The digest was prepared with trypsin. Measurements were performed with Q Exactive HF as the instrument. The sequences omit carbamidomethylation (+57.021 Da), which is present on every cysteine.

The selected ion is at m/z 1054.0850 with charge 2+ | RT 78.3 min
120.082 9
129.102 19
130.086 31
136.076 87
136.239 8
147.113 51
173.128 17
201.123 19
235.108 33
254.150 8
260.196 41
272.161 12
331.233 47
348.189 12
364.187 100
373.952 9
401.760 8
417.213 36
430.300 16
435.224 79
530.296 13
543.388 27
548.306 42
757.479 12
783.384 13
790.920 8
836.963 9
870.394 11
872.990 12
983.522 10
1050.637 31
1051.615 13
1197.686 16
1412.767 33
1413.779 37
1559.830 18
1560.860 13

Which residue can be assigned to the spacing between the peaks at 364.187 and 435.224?
Subtraction gives 71.037, which matches the residue mass of alanine (A) (71.037).

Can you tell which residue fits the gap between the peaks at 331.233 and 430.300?
Difference 99.067, in line with valine (V) (residue mass 99.068).

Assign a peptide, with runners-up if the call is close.
SLYALFSQFGHVVDIVALK
Confidence: 99%

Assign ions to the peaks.
120.082  imm. F
129.102  y1-H2O
130.086  y1-NH3
136.076  imm. Y
147.113  y1
173.128  a2
201.123  b2
235.108  int(YA)
260.196  y2
331.233  y3
348.189  int(LYA)
364.187  b3
417.213  b4-H2O
430.300  y4
435.224  b4
530.296  b5-H2O
543.388  y5
548.306  b5
757.479  y7
836.963  y15++
1050.637  y10
1197.686  y11
1412.767  y13
1413.779  y13 isotope
1559.830  y14

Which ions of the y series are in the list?
y1, y2, y3, y4, y5, y7, y10, y11, y13, y14 and y15.

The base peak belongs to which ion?
m/z 364.187 = b3; the first 3 residues (SLY), charge 1+.